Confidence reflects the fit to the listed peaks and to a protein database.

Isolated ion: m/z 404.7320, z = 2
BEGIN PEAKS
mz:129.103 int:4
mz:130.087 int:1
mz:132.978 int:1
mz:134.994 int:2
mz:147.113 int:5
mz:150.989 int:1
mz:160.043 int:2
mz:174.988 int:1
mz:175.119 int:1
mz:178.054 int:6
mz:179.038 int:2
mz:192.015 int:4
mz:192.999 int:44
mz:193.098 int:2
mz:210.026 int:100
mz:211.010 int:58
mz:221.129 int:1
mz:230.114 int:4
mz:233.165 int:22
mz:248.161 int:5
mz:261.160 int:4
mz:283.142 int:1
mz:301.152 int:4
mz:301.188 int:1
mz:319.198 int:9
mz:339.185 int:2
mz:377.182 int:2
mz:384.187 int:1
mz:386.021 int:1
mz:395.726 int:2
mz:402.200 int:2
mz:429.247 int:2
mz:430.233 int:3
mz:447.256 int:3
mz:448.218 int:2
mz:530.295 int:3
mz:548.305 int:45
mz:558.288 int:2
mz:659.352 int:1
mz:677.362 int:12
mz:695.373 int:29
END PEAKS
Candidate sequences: {"LFTQATK": "firm"}
Mods: none
Chemical formula: C37H61N9O11
Monoisotopic mass: 807.4491 Da
Cleavages seen: 6 of 6
Organism: Chlamydomonas reinhardtii
Measured neutral mass: 807.449 Da
Stretches of unproven order: none
Identified fragments:
ion	m/z
y(1)-H2O	129.103
y(1)-NH3	130.087
y(1)	147.113
a(2)	233.165
y(2)	248.161
b(2)	261.160
internal TQA-H2O	283.142
internal TQA	301.152
y(3)-H2O	301.188
y(3)	319.198
y(6)-H2O(2+)	339.185
internal FTQ	377.182
parent-H2O(2+)	395.726
internal TQAT	402.200
y(4)-H2O	429.247
y(4)-NH3	430.233
y(4)	447.256
internal FTQA	448.218
y(5)-H2O	530.295
y(5)	548.305
y(6)-H2O	677.362
y(6)	695.373

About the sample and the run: In terms of species, the sample is from Chlamydomonas reinhardtii. The proteins had been digested by trypsin. MS used: Orbitrap Exploris 480.